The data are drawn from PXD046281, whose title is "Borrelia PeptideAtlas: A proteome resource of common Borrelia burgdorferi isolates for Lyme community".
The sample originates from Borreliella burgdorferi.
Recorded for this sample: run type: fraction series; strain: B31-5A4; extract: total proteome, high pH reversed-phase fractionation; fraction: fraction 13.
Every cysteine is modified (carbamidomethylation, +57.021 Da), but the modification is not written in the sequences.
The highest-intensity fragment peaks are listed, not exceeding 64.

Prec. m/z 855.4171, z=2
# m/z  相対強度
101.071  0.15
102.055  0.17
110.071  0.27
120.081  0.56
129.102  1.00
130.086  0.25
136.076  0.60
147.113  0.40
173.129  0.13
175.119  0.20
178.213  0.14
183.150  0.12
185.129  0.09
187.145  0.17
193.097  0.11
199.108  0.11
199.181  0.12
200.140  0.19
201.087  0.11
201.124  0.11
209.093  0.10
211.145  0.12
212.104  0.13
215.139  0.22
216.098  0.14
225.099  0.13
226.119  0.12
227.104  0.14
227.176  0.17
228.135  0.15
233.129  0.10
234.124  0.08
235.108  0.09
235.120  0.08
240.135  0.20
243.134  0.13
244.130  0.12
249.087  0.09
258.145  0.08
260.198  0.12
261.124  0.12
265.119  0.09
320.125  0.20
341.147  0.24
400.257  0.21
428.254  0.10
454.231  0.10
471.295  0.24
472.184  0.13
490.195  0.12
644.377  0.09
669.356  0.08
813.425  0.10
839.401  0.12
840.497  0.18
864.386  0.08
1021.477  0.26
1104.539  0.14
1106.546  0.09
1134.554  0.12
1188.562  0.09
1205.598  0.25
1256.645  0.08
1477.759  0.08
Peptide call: unassigned
Observed mass: 1708.820 Da